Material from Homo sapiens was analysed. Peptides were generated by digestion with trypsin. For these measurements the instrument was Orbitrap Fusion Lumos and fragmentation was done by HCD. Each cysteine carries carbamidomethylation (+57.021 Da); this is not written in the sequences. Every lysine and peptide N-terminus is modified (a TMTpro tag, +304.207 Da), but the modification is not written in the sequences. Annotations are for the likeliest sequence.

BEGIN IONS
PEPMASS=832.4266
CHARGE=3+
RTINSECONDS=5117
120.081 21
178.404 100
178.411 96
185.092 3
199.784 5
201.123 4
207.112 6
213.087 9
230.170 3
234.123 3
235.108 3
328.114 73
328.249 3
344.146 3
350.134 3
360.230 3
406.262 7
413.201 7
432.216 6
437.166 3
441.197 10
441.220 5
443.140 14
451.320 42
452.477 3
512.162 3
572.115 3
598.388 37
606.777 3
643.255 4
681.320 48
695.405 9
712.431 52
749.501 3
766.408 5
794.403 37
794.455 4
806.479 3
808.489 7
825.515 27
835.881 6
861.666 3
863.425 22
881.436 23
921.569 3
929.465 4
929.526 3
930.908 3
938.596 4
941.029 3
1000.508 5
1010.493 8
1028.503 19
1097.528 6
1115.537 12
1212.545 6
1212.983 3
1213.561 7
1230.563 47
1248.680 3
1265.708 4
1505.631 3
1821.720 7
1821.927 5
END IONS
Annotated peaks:
| m/z | ion |
|---|---|
| 451.32 | y1 |
| 598.39 | y2 |
| 712.43 | y3 |
| 825.52 | y4 |
| 938.60 | y5 |
| 1265.71 | y8 |
| 406.26 | b1 |
| 681.32 | b3 |
| 794.40 | b4 |
| 881.44 | b5 |
| 1028.50 | b6 |
| 1115.54 | b7 |
| 1230.56 | b8 |
| 695.41 | y3-NH3 |
| 808.49 | y4-NH3 |
| 921.57 | y5-NH3 |
| 1248.68 | y8-NH3 |
| 863.43 | b5-H2O |
| 1010.49 | b6-H2O |
| 1097.53 | b7-H2O |
| 1212.55 | b8-H2O |
| 766.41 | a4 |
| 1000.51 | a6 |
| 185.09 | DP-CO internal |
| 201.12 | IS internal |
| 207.11 | SF-CO internal |
| 213.09 | DP internal |
| 235.11 | SF internal |
| 328.11 | DPD internal |
| 344.15 | DDL internal |
| 350.13 | FSD internal |
| 437.17 | SFSD internal |
| 441.20 | PDDL internal |
| 443.14 | DPDD internal |
| 120.08 | imm F |
Candidate: TCDISFSDPDDLLNFK
Probability correct: 99%
PTMs: only the fixed ones
Formula: C98[13C]14H173N21[15N]4O36S
Theoretical neutral mass: 2494.2547 Da
Mass error: +1.3 ppm
Protein's organism: Homo sapiens
Observed mass: 2494.258 Da
Order not shown by the fragments: C2-D3, P9-D11